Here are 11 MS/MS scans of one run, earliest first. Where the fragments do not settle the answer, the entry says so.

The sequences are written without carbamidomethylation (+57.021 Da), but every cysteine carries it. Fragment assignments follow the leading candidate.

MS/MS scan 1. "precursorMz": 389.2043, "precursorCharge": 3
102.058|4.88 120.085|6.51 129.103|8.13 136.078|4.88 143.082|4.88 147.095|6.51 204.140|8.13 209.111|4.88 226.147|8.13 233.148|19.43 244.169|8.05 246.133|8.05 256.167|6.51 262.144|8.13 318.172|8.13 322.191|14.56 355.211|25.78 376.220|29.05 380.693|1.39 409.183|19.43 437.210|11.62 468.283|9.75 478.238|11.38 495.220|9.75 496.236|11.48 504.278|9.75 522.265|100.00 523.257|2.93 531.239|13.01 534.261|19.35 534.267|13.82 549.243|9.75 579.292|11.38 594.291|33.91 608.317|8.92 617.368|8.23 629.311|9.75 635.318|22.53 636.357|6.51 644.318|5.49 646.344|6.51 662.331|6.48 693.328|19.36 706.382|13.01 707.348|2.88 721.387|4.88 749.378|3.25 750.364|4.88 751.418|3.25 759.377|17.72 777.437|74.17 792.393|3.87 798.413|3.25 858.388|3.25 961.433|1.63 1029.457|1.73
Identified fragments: none made
Potential peptides: none found

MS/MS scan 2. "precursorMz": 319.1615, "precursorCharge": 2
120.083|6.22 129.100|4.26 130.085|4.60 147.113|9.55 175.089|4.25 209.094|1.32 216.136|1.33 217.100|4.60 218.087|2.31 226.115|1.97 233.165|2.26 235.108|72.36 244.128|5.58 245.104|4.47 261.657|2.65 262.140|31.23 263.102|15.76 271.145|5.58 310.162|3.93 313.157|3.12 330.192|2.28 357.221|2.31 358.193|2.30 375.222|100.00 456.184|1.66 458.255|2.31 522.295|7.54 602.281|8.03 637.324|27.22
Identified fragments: none made
Potential peptides: unidentified

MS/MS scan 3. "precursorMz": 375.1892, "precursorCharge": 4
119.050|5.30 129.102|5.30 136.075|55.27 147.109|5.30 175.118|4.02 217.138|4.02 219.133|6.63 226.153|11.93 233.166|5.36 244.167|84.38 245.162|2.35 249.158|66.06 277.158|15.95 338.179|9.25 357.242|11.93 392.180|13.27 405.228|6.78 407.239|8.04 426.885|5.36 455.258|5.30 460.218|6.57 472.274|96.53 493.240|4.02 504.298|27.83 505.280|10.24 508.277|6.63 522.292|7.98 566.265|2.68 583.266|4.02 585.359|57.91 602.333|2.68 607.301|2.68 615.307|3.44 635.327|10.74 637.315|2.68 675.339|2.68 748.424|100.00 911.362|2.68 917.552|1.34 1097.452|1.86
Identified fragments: none made
Potential peptides: unassigned

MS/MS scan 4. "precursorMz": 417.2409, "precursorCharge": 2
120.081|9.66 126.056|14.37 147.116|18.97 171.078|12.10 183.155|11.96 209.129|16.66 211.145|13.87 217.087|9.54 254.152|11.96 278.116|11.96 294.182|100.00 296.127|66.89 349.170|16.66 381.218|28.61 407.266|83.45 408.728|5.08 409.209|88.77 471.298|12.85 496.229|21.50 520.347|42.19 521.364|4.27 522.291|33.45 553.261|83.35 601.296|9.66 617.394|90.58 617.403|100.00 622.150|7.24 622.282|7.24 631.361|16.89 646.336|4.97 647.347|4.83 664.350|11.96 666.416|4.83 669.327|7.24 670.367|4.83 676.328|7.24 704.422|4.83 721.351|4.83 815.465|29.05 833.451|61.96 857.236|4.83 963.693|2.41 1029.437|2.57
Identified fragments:
y1 +K: 147.12
y2 +F: 294.18
y3 +L: 407.27
y4 +L: 520.35
y5 +P: 617.40
y6 +S: 704.42
b2 +ES: 217.09
b3-H2O: 296.13
b4-H2O: 409.21
b5-H2O: 522.29
p-NH3^2: 408.73
int(PL): 211.15
int(PLLF): 471.30
immonium F: 120.08
Potential peptides:
1. ESPLLFK 95%
Precursor error: -2.6 ppm
Share of listed intensity explained: 53%

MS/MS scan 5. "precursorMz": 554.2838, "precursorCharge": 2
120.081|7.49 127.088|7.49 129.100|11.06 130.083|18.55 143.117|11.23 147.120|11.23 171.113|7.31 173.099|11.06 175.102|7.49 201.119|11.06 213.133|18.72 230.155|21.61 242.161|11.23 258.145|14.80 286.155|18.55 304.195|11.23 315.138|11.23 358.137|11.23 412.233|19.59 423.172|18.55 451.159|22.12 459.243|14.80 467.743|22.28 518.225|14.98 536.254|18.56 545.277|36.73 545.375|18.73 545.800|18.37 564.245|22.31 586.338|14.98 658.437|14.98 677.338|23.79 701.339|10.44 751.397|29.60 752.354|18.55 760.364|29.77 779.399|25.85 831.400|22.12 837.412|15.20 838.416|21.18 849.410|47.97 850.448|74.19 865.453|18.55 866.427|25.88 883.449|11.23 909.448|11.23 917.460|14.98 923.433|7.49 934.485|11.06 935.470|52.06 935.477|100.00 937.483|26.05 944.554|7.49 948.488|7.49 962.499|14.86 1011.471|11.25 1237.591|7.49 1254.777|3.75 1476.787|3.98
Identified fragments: none made
Potential peptides: unassigned

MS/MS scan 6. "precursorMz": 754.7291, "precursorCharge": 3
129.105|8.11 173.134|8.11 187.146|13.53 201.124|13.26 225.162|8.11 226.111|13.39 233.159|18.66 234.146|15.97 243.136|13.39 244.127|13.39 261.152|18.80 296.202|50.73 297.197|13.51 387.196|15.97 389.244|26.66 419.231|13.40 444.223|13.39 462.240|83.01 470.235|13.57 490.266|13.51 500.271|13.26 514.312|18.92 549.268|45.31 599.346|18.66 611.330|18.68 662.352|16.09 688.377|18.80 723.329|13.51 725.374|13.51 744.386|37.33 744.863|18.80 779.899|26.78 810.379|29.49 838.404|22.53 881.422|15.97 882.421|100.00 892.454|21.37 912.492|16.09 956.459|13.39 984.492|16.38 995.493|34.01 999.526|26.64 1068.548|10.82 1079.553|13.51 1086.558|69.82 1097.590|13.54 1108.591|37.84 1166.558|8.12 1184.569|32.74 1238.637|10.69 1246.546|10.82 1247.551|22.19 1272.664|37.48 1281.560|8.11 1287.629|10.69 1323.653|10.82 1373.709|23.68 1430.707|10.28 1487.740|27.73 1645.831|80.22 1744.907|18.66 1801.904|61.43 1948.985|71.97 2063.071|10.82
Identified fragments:
y2 +SK: 234.15
y4 +PM: 462.24
y5 +S: 549.27
y6 +L: 662.35
y8 +HI: 912.49
y9 +S: 999.53
y9^2: 500.27
y10 +S: 1086.56
y12 +SV: 1272.66
y13 +T: 1373.71
y14 +G: 1430.71
y16^2 +AG: 779.90
y17 +S: 1645.83
y18 +V: 1744.91
y19 +G: 1801.90
y20 +F: 1948.99
b2 +VT: 201.12
b16: 1487.74
b16^2: 744.39
y1-H2O: 129.11
y4-H2O: 444.22
y10-H2O: 1068.55
y19-H2O^2: 892.45
b3-H2O: 296.20
b6-H2O: 599.35
int(GVS): 244.13
int(TIFG): 419.23
Potential peptides:
1. VTIFGVSAGGTSVSSHILSPMSK 99%
Precursor error: -3.1 ppm
Share of listed intensity explained: 55%

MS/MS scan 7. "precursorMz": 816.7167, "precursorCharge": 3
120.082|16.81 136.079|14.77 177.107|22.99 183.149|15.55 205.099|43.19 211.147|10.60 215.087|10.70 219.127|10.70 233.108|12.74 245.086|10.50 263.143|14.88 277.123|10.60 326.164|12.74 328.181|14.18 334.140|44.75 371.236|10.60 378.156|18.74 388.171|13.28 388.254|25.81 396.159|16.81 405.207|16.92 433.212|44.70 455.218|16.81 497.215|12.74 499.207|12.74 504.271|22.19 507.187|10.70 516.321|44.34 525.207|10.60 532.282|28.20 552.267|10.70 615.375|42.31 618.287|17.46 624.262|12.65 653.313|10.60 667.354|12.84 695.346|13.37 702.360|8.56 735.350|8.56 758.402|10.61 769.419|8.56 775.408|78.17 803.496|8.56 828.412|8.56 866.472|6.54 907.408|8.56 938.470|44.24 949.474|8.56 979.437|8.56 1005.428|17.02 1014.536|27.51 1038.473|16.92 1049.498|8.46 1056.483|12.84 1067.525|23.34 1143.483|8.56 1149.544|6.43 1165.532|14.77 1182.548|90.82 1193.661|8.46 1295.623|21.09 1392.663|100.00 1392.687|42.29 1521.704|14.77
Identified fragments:
y3 +QLK: 388.25
y4 +Q: 516.32
y5 +V: 615.38
y6 +C: 775.41
y7 +Y: 938.47
y8 +E: 1067.53
y9 +D: 1182.55
y10 +I: 1295.62
y11 +P: 1392.69
y12 +E: 1521.70
b2 +GF: 205.10
b3 +E: 334.14
b4 +V: 433.21
b5 +V: 532.28
b6 +Y: 695.35
b9 +MTE: 1056.48
y3-NH3: 371.24
y6-NH3: 758.40
y8-H2O: 1049.50
y9-NH3: 1165.53
b9-H2O: 1038.47
a2: 177.11
a6: 667.35
int(PI-CO): 183.15
int(PI): 211.15
int(VY): 263.14
int(FE): 277.12
int(CVQ): 388.17
int(YMT): 396.16
int(EPID): 455.22
int(YMTE): 525.21
int(PIDEY): 618.29
immonium F: 120.08
Potential peptides:
1. GFEVVYMTEPIDEYCVQQLK 99%
Precursor error: -4.3 ppm
Share of listed intensity explained: 65%

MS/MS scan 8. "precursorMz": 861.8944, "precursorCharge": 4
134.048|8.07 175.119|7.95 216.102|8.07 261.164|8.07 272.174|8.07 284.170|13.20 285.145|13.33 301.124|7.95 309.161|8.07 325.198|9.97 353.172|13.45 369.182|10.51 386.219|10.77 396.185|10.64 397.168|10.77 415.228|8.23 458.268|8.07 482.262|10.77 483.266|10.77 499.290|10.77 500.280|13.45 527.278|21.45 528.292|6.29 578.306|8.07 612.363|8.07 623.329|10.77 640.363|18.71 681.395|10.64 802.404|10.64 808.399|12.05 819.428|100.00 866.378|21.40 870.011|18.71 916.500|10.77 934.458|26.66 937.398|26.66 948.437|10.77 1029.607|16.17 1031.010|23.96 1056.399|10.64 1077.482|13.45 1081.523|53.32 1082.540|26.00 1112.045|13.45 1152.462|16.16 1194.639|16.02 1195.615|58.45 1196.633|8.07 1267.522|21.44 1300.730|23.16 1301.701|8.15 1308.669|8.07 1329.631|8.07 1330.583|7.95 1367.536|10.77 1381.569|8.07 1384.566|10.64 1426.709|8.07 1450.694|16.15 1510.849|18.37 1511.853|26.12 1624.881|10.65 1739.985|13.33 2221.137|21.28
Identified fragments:
y7: 866.38
y8 +A: 937.40
y10 +SQ: 1152.46
y11 +D: 1267.52
y18^2: 1031.01
b2 +SQ: 216.10
b9: 948.44
b10 +E: 1077.48
b12 +FC: 1384.57
b4-NH3: 369.18
b8-H2O: 802.40
b12-NH3: 1367.54
Potential peptides:
1. SQIGASEFQEFCPTILQQLDSQACTSENQK 90%
Precursor error: -3.6 ppm
Share of listed intensity explained: 18%

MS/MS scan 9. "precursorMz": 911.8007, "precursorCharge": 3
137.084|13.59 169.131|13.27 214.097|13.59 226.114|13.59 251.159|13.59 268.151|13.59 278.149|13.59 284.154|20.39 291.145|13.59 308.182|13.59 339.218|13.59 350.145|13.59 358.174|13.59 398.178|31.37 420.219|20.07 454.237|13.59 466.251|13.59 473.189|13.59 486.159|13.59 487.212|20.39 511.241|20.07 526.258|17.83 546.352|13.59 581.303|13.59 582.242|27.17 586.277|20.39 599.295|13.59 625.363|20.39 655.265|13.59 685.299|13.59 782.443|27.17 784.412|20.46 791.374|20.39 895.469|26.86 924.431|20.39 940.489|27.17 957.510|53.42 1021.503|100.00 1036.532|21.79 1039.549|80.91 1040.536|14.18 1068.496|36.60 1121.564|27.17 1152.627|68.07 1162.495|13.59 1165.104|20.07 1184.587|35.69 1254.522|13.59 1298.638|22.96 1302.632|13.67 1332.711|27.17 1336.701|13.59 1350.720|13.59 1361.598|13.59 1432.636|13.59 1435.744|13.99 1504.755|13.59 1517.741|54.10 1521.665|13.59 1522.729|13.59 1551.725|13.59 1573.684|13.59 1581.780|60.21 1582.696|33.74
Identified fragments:
y3 +SWK: 420.22
y7: 924.43
y8 +P: 1021.50
y8^2: 511.24
y9 +Y: 1184.59
y10 +N: 1298.64
y12 +PW: 1581.78
y12^2: 791.37
b9: 940.49
b10 +V: 1039.55
b11 +I: 1152.63
b12^2 +P: 625.36
b13 +W: 1435.74
y7-NH3^2: 454.24
y8-CH4SO: 957.51
y12-CH4SO: 1517.74
int(PWN): 398.18
b10 M+1: 1040.54
Potential peptides:
1. KEPVGVCGIVIPWNYPLMM(+15.99)LSWK 50%
2. KEPVGVCGIVIPWNYPLM(+15.99)MLSWK 40%
The fragments leave the site open.

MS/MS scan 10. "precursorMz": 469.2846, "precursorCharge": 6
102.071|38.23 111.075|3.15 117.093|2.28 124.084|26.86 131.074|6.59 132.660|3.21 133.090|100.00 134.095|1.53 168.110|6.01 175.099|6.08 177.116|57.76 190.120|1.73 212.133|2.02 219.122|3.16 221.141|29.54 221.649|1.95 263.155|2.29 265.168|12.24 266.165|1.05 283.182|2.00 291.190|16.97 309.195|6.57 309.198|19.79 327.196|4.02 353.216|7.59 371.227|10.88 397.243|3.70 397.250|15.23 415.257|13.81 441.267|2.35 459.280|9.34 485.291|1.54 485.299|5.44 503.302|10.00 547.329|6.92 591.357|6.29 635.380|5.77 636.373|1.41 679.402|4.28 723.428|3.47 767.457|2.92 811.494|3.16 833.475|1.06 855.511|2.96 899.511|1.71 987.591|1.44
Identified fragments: none made
Potential peptides: none found

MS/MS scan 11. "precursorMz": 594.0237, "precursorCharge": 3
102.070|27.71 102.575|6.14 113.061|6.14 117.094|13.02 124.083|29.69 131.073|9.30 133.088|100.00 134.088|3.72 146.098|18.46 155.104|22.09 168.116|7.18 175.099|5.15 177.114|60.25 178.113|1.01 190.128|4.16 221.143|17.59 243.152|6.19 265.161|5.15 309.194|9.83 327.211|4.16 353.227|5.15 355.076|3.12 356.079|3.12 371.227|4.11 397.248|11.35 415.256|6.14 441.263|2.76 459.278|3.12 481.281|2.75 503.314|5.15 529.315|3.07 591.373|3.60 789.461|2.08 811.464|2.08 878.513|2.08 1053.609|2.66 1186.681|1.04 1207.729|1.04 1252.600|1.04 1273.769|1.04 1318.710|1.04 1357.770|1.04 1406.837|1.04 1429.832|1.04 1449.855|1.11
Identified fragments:
y5^2: 309.19
y10: 1186.68
b3 +RPV: 353.23
b3^2: 177.11
b5 +AG: 481.28
b14: 1449.86
b3-H2O^2: 168.12
Potential peptides:
1. RPVAGLQLSLQTGKRR 65%

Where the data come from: Proteolysis: trypsin.